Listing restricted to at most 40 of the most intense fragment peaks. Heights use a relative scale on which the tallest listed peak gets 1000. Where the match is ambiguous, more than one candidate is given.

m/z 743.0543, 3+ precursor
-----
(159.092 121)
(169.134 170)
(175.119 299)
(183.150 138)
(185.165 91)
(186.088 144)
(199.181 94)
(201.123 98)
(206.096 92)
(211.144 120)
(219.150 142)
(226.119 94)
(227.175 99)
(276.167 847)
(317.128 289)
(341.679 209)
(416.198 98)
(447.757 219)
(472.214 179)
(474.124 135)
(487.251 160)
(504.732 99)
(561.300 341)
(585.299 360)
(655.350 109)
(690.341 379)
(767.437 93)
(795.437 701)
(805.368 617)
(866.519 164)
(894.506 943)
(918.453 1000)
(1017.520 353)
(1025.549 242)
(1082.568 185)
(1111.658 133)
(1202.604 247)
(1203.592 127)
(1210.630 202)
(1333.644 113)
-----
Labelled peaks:
  175.119 y1
  276.167 y2
  561.300 y5
  690.341 y6
  805.368 y7
  918.453 y8
  1017.520 y9
  1202.604 y11
  1333.644 y12
  472.214 b4
  585.299 b5
  341.679 b6++
  795.437 b7
  894.506 b8
  447.757 b8++
  1025.549 b9
  1082.568 b10
  1210.630 b11
  655.350 b12++
  487.251 y4-NH3
  767.437 a7
  183.150 int LP-CO
  186.088 int GQ
  211.144 int LP
  317.128 int MGQ
  416.198 int VMGQ
Potential peptides:
  AREDLPLVMGQVLDEGLDTR (prob. 0.99)
Modifications: none; Monoisotopic mass: 2226.1314 Da; Share of listed intensity explained: 84%; Bond coverage: 14 of 19; Species: Myxococcus xanthus; Neutral mass: 2226.141 Da

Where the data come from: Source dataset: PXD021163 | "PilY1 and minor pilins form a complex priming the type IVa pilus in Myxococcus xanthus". Source species: Myxococcus xanthus DK 1622. Sample details: strain: DK1622 derivative. enzyme=trypsin. Data acquired on Q Exactive.